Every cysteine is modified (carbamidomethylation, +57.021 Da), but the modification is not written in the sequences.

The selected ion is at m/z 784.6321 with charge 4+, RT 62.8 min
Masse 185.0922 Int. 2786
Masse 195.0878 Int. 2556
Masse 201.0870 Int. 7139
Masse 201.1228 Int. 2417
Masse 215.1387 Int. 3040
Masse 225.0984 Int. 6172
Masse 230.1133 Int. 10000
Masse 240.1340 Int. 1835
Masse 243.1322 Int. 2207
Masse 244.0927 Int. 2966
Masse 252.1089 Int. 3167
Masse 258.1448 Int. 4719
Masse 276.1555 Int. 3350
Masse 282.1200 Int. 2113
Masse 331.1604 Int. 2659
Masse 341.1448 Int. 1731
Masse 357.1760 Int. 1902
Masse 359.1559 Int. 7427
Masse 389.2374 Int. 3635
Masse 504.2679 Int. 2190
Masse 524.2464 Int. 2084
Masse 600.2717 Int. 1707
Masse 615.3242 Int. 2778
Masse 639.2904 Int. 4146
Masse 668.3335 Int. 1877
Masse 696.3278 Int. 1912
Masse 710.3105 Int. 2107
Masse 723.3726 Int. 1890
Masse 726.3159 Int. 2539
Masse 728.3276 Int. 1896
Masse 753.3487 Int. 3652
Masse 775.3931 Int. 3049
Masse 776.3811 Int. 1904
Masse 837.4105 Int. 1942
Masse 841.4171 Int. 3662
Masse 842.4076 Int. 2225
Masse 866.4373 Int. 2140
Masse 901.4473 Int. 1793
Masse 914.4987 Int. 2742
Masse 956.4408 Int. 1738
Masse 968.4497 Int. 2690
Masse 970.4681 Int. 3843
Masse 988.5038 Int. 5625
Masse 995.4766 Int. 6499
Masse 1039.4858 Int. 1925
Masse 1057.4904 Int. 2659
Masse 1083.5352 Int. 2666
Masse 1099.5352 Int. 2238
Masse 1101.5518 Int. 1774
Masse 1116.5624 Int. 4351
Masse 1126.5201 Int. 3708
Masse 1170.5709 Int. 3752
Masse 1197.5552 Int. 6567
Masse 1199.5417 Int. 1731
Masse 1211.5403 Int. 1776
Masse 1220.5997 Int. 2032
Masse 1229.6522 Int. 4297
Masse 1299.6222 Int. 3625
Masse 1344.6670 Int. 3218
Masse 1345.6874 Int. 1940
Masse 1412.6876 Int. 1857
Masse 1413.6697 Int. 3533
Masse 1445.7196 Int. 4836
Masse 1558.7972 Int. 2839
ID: SAAELSHGLEMAHNELTDLQNVRDDLEK
P(correct): 0.99
Modifications: none; Mass error: +1.7 ppm; Matched intensity: 67%; Bond coverage: 19 of 27; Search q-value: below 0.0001; Protein match: Uncharacterized protein (LMXM_34_1450, E9B624); Protein positions: 2448-2475; Taxon: Leishmania mexicana
Annotation:
Masse 185.0922 Int. 2786 = ?
Masse 195.0878 Int. 2556 = internal HG
Masse 201.0870 Int. 7139 = internal AE
Masse 201.1228 Int. 2417 = internal LS
Masse 215.1387 Int. 3040 = internal LT
Masse 225.0984 Int. 6172 = internal SH
Masse 230.1133 Int. 10000 = b3
Masse 240.1340 Int. 1835 = ?
Masse 243.1322 Int. 2207 = internal EL
Masse 244.0927 Int. 2966 = internal NE
Masse 252.1089 Int. 3167 = internal HN
Masse 258.1448 Int. 4719 = y2-H2O
Masse 276.1555 Int. 3350 = y2
Masse 282.1200 Int. 2113 = internal SHG
Masse 331.1604 Int. 2659 = a4
Masse 341.1448 Int. 1731 = b4-H2O
Masse 357.1760 Int. 1902 = internal NEL
Masse 359.1559 Int. 7427 = b4
Masse 389.2374 Int. 3635 = y3
Masse 504.2679 Int. 2190 = y4
Masse 524.2464 Int. 2084 = ?
Masse 600.2717 Int. 1707 = ?
Masse 615.3242 Int. 2778 = y10 2+
Masse 639.2904 Int. 4146 = ?
Masse 668.3335 Int. 1877 = a7
Masse 696.3278 Int. 1912 = b7
Masse 710.3105 Int. 2107 = ?
Masse 723.3726 Int. 1890 = y12 2+
Masse 726.3159 Int. 2539 = ?
Masse 728.3276 Int. 1896 = ?
Masse 753.3487 Int. 3652 = b8
Masse 775.3931 Int. 3049 = y6
Masse 776.3811 Int. 1904 = ?
Masse 837.4105 Int. 1942 = ?
Masse 841.4171 Int. 3662 = ?
Masse 842.4076 Int. 2225 = ?
Masse 866.4373 Int. 2140 = b9
Masse 901.4473 Int. 1793 = y15 2+
Masse 914.4987 Int. 2742 = ?
Masse 956.4408 Int. 1738 = ?
Masse 968.4497 Int. 2690 = ?
Masse 970.4681 Int. 3843 = ?
Masse 988.5038 Int. 5625 = y8
Masse 995.4766 Int. 6499 = b10
Masse 1039.4858 Int. 1925 = ?
Masse 1057.4904 Int. 2659 = ?
Masse 1083.5352 Int. 2666 = ?
Masse 1099.5352 Int. 2238 = y9-NH3
Masse 1101.5518 Int. 1774 = ?
Masse 1116.5624 Int. 4351 = y9
Masse 1126.5201 Int. 3708 = b11
Masse 1170.5709 Int. 3752 = ?
Masse 1197.5552 Int. 6567 = b12
Masse 1199.5417 Int. 1731 = ?
Masse 1211.5403 Int. 1776 = ?
Masse 1220.5997 Int. 2032 = y21 2+
Masse 1229.6522 Int. 4297 = y10
Masse 1299.6222 Int. 3625 = ?
Masse 1344.6670 Int. 3218 = y11
Masse 1345.6874 Int. 1940 = ?
Masse 1412.6876 Int. 1857 = ?
Masse 1413.6697 Int. 3533 = ?
Masse 1445.7196 Int. 4836 = y12
Masse 1558.7972 Int. 2839 = y13

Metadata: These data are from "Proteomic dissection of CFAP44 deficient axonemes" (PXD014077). Source species: Leishmania mexicana MHOM/GT/2001/U1103. Promastigotes extracted with 1% octylglucoside, then 1M NaCl; flagellar skeletons purified by sucrose gradient centrifugation; FASP tryptic digestion; LC-MS/MS on Q Exactive; label-free quantitation (SINQ). Proteolysis was carried out with trypsin. Instrument: Q Exactive; fragmentation: HCD.